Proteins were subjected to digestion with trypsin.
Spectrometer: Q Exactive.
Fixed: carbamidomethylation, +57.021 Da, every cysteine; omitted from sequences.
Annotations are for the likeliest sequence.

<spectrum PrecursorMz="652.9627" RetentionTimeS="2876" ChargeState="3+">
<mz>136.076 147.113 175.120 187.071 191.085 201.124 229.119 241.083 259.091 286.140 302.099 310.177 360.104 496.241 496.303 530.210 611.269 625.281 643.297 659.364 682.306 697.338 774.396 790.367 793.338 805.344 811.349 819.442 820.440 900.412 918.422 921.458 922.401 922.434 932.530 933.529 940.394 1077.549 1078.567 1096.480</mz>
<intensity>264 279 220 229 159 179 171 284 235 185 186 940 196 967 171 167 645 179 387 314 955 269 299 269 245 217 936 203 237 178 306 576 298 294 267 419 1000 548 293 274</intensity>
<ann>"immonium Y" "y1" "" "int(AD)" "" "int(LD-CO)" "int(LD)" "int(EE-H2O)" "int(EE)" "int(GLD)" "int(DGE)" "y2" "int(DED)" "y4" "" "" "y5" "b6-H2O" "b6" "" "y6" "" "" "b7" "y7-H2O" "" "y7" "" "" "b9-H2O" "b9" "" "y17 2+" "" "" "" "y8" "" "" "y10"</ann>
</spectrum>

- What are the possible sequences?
  LGLDEDFAGVEEADGEYK (prob. 0.99)

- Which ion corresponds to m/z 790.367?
  The peak at m/z 790.367 is the ion b7, which here means the first 7 residues (LGLDEDF), charge 1+.

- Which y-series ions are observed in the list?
  y1, y2, y4, y5, y6, y7, y8, y10 and y17.

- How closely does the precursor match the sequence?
  The calculated m/z is 652.9618, so the error is +1.3 ppm.